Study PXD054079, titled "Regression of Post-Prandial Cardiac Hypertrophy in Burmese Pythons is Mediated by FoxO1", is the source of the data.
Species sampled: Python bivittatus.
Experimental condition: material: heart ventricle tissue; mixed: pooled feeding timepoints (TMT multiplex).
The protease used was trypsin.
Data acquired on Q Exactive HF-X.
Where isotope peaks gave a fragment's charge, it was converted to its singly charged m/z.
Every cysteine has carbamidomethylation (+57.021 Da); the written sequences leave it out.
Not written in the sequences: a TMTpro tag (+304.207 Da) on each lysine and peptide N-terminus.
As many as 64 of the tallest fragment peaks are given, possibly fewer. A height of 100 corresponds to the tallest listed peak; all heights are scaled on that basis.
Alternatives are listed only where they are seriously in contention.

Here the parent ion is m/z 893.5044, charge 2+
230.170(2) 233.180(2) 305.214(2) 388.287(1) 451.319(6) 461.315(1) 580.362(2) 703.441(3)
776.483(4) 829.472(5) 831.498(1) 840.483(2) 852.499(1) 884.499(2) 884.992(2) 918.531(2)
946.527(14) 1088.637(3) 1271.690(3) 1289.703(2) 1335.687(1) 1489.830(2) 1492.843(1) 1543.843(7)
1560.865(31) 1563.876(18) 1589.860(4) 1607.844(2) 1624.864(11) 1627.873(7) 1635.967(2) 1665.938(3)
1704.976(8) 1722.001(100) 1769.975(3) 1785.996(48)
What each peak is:
y1+	451.319
y2+	580.362
y4+	840.483
b1+	461.315
b3+	703.441
b4+	831.498
b5+	946.527
b8+	1335.687
y4-CH4SO+	776.483
b8-CH4SO+	1271.690
a5+	918.531
precursor-H2O++	884.499
precursor-NH3++	884.992
precursor+	1785.996
intact tag	305.214
Plausible peptides: {"RIEQDM(+15.99)IEK": "90%"}
Mods: oxidation on M6
Molecular formula: C64[13C]14H134N16[15N]4O24S
Theoretical neutral mass: 1784.9952 Da
Mass error: -0.5 ppm
Explained intensity: 30%
Order not shown by the fragments: I2-E3, M6-I7